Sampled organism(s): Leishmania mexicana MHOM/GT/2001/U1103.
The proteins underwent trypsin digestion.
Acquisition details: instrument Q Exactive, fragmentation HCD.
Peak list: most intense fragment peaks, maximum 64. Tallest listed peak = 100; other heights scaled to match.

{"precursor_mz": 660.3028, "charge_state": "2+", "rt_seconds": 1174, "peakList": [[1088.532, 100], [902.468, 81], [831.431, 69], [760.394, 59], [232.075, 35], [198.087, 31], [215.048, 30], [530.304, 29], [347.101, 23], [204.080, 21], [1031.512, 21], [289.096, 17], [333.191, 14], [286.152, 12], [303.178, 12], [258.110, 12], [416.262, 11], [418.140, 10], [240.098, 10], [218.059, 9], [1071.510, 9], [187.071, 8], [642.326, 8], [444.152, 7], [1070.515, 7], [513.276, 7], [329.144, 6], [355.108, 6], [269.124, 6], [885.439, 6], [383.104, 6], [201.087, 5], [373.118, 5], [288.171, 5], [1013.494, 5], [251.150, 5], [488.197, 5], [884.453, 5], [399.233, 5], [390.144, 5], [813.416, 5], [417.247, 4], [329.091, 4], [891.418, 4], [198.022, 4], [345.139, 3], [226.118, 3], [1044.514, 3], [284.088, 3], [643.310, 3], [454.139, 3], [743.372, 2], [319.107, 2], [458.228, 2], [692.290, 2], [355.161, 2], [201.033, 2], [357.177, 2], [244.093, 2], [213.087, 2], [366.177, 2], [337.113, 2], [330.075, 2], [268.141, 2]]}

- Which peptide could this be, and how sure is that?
  - AC(cam)GEAATENLQR (0.99)

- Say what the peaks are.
  y2 at 303.178, y3 at 416.262, y4 at 530.304, y6 at 760.394, y7 at 831.431, y8 at 902.468, y9 at 1031.512, y10 at 1088.532, b2 at 232.075, b3 at 289.096, b4 at 418.140, y2-NH3 at 286.152, y3-NH3 at 399.233, y4-NH3 at 513.276, y5-NH3 at 642.326, y6-NH3 at 743.372, y7-H2O at 813.416, y8-H2O at 884.453, y8-NH3 at 885.439, y9-H2O at 1013.494, y10-H2O at 1070.515, y10-NH3 at 1071.510, a2 at 204.080, a4 at 390.144, GE internal at 187.071, EA internal at 201.087, C(cam)G internal at 218.059, GEA-H2O internal at 240.098, EN internal at 244.093, GEA internal at 258.110, C(cam)GE-H2O internal at 329.091, GEAA internal at 329.144, TEN internal at 345.139, C(cam)GE internal at 347.101, ENL internal at 357.177, TENL internal at 458.228